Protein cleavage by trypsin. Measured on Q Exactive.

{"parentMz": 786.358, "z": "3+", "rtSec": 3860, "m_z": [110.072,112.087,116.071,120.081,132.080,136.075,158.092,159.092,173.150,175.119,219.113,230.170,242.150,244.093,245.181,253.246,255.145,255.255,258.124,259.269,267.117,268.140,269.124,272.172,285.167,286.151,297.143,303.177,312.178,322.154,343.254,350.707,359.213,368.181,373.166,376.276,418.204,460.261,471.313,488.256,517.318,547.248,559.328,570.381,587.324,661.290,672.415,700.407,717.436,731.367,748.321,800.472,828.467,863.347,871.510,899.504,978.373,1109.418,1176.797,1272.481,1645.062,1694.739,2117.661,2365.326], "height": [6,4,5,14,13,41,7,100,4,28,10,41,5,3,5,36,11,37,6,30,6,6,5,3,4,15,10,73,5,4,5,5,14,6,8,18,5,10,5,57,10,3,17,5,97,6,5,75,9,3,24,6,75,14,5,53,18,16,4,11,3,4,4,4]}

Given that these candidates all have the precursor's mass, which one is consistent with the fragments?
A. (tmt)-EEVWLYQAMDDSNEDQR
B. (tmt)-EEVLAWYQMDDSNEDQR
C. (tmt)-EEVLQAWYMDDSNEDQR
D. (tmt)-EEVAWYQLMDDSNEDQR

Option: C; peptide: (tmt)-EEVLQAWYMDDSNEDQR. Ion matches (b and y): 12 for A, 13 for B, 16 for C and 12 for D.

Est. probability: 0.99
Marked peaks: y1+ at 175.119, y2+ at 303.177, y3+ at 418.204, y4+ at 547.248, y5+ at 661.290, y6+ at 748.321, y7+ at 863.347, y8+ at 978.373, y9+ at 1109.418, y10+ at 1272.481, b1+ at 359.213, b2+ at 488.256, b3+ at 587.324, b4+ at 700.407, b5+ at 828.467, b6+ at 899.504, y1-NH3+ at 158.092, y2-H2O+ at 285.167, y2-NH3+ at 286.151, a2+ at 460.261, a3+ at 559.328, a4+ at 672.415, a5+ at 800.472, a6+ at 871.510, int. LQ at 242.150, int. NE at 244.093, int. AW at 258.124, Imm-R-NH3 at 112.087, Imm-Y at 136.075, Imm-W at 159.092, intact tag at 230.170